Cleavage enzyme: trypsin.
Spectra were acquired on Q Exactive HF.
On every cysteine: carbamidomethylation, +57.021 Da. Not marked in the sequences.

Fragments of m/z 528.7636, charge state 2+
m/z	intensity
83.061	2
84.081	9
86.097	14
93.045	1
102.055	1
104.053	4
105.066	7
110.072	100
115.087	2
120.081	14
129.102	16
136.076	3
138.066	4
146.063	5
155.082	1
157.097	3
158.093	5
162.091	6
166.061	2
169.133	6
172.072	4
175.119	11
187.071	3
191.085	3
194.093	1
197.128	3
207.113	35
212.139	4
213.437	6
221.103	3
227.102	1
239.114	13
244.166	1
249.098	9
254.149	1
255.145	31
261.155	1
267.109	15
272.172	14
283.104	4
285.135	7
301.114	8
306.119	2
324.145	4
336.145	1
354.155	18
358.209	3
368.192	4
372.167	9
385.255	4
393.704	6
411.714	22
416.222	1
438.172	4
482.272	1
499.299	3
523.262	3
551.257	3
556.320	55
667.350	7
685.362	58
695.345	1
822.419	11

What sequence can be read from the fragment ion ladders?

The precursor sits at m/z 528.7636 with charge 2+, so the neutral mass is 1055.513 Da.

Start at 19.018 (water plus a proton) and follow the y series from the C-terminus:
y1 175.119: +156.101 = R
y2 272.172: +97.053 = P
y3 385.255: +113.083 = L/I
y4 499.299: +114.044 = N
y5 556.320: +57.021 = G
y6 685.362: +129.042 = E
y7 822.419: +137.057 = H
Mass difference, last y ion to MH+: 234.10 = a gap that may be A + Y, or F + S, or H + P (this step gives no order)

Reading, N- to C-terminus: [234.10 Da]HEGNLPR (unresolved stretches are given as masses). I and L are not distinguished.

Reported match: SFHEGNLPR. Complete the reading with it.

SF weighs 234.100, for the gap of 234.10.
Total: 1055.515 Da calculated, 1055.513 Da from the precursor.

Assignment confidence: firm, 99%
Labelled peaks: 175.119 is y1, 272.172 is y2, 385.255 is y3, 499.299 is y4, 556.320 is y5, 685.362 is y6, 822.419 is y7, 411.714 is y7++, 372.167 is b3, 158.093 is y1-NH3, 255.145 is y2-NH3, 482.272 is y4-NH3, 667.350 is y6-H2O, 354.155 is b3-H2O, 207.113 is a2, 172.072 is GN internal, 187.071 is EG internal, 239.114 is HE-CO internal, 249.098 is HE-H2O internal, 267.109 is HE internal, 283.104 is EGN-H2O internal, 285.135 is FH internal, 301.114 is EGN internal, 438.172 is HEGN internal, 86.097 is imm(L/I), 102.055 is imm(E), 110.072 is imm(H), 120.081 is imm(F)